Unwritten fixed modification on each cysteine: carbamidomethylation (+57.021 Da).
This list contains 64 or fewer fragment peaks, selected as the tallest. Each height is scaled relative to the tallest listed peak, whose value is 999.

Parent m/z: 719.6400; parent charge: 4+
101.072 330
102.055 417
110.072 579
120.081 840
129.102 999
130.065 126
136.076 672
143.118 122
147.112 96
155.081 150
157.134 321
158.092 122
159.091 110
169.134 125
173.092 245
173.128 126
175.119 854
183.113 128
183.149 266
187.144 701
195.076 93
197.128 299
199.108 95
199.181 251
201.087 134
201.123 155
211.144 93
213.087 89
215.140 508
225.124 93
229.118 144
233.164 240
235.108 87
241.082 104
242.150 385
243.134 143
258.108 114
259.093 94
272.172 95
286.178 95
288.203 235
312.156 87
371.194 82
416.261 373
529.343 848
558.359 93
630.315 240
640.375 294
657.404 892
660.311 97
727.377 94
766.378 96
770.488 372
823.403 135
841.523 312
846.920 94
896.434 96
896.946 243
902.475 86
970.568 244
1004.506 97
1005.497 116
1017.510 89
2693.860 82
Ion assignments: 175.12 -> y1 +R | 288.20 -> y2 +L | 416.26 -> y3 +Q | 529.34 -> y4 +L | 657.40 -> y5 +Q | 770.49 -> y6 +L | 841.52 -> y7 +A | 970.57 -> y8 +E | 215.14 -> b2 +TL | 286.18 -> b3 +A | 1017.51 -> b17^2+ | 158.09 -> y1-17 | 640.38 -> y5-17 | 197.13 -> b2-18 | 187.14 -> a2 | 173.09 -> int AE-28 | 201.09 -> int AE | 225.12 -> int EL-18 | 241.08 -> int EE-18 | 242.15 -> int QL | 243.13 -> int EL | 258.11 -> int EQ | 259.09 -> int EE | 371.19 -> int LQE | 101.07 -> imm. Q | 102.06 -> imm. E | 110.07 -> imm. H
Top hit: TLAEEQHKNQLLQEELEALQLQLR selected as M+1, highly likely, 90%
Modified residues: none
Molecular formula: C124H208N36O42
Matched intensity: 56%
Protein: Periplakin (PPL, O60437)
Residues: 956-979
Organism: Homo sapiens
Observed mass: 2874.531 Da (M+1 peak)

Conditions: In terms of species, the sample is from Homo sapiens. Proteins were cut into peptides with trypsin. Fragmentation by HCD.